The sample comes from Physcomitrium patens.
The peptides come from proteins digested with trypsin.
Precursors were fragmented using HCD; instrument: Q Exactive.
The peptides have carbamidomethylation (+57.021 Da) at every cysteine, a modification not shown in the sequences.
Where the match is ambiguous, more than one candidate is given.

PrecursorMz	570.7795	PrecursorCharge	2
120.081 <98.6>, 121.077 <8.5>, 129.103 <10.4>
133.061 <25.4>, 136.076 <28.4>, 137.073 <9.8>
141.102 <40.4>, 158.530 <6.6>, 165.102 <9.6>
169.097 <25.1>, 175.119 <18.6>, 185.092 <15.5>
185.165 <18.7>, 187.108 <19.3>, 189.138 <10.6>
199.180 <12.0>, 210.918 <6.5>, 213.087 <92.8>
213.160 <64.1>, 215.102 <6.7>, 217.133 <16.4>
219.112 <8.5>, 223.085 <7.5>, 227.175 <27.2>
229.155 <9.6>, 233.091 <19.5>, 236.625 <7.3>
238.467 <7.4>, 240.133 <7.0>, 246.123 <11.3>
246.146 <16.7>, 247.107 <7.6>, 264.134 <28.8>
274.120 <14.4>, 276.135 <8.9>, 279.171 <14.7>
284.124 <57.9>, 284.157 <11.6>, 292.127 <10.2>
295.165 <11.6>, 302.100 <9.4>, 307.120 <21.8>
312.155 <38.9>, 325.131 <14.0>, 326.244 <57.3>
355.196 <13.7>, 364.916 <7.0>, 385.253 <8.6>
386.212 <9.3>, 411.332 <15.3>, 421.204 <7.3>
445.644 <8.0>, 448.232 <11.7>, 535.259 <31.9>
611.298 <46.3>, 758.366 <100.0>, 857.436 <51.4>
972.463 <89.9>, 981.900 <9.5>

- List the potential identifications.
  APDVFYCLR (high, 99%)

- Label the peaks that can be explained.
  175.119  y1
448.232  y3
611.298  y4
758.366  y5
857.436  y6
972.463  y7
535.259  y8++
169.097  b2
284.124  b3
141.102  a2
185.092  int. PD-CO
187.108  int. DV-CO
213.087  int. PD
215.102  int. DV
274.120  int. CL
312.155  int. PDV
120.081  imm. F
136.076  imm. Y

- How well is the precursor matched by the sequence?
  Using the theoretical m/z of 570.7790, one obtains an error of +0.9 ppm.

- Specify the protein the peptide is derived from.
  Aminotransferase class I/classII large domain-containing protein (LOC112277304, A9TEP5), residues 412 to 420; number of other genes with the same peptide: 2.

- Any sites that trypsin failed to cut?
  No site was missed.